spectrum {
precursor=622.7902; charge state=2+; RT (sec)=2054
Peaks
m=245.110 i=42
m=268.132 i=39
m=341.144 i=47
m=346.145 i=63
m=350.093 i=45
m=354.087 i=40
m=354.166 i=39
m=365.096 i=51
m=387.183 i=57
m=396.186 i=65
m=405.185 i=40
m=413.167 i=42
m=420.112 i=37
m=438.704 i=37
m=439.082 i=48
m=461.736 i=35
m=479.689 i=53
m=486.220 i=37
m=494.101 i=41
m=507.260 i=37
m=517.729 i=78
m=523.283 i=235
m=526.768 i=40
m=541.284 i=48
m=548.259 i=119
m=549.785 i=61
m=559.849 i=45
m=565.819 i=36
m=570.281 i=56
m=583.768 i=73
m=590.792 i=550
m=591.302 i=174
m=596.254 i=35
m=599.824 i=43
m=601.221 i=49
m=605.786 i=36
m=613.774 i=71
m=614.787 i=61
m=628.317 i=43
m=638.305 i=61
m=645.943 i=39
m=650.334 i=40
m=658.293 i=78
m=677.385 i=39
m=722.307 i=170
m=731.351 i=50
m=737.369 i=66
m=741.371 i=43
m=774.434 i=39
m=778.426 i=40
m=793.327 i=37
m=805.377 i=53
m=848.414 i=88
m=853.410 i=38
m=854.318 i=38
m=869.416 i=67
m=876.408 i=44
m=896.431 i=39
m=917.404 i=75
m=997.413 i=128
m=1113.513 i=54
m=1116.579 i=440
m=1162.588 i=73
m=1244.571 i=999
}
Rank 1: GM(ox)RVM(ox)DFAGTK
How sure: 90%
Chemical formula: C51H85N15O17S2; Mass error: -2.5 ppm; Bonds covered: 3 of 10; Protein: Probable ketol-acid reductoisomerase, mitochondrial (ilv5, P78827); Protein positions: 54-64; Protein's organism: Schizosaccharomyces pombe; Measured neutral mass: 1243.566 Da; Residues the ladder does not order: G1-M5, F7-G9, T10-K11
Interpreted peaks:
ion	m/z
y5	523.283
y6	638.305
b6	722.307
b9	997.413
b8-64	876.408
prec-64^2+	590.792
prec	1244.571

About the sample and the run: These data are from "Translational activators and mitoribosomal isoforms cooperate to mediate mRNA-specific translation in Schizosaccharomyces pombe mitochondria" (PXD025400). The sample was taken from Schizosaccharomyces pombe 927. Conditions of this sample: material: mitochondria; extract: anti-cMyc immunoprecipitate. Proteins were proteolysed with trypsin. Data were collected on timsTOF Pro.